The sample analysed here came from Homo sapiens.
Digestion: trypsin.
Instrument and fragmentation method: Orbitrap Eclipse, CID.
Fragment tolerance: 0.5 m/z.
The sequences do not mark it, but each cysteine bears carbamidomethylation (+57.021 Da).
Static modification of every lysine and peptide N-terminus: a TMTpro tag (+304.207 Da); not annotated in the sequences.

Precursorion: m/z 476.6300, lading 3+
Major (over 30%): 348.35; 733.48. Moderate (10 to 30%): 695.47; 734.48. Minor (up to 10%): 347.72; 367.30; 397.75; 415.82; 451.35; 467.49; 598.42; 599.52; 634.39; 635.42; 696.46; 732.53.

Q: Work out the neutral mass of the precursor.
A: Neutral mass = 3 × (m/z − 1.00728) = 1426.868 Da.

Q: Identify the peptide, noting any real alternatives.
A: TVEVPFK (confidence 0.99)

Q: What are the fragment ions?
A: [(451.35, "y1"), (598.42, "y2"), (695.47, "y3"), (348.35, "y3^2"), (397.75, "y4^2"), (634.39, "b3"), (733.48, "b4"), (367.30, "b4^2"), (415.82, "b5^2"), (599.52, "y2 13C"), (635.42, "b3 13C"), (696.46, "y3 13C"), (734.48, "b4 13C")]

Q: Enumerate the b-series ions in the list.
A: b3, b4 and b5.

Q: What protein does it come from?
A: GMP reductase 2 (GMPR2, Q9P2T1), residues 292 to 298.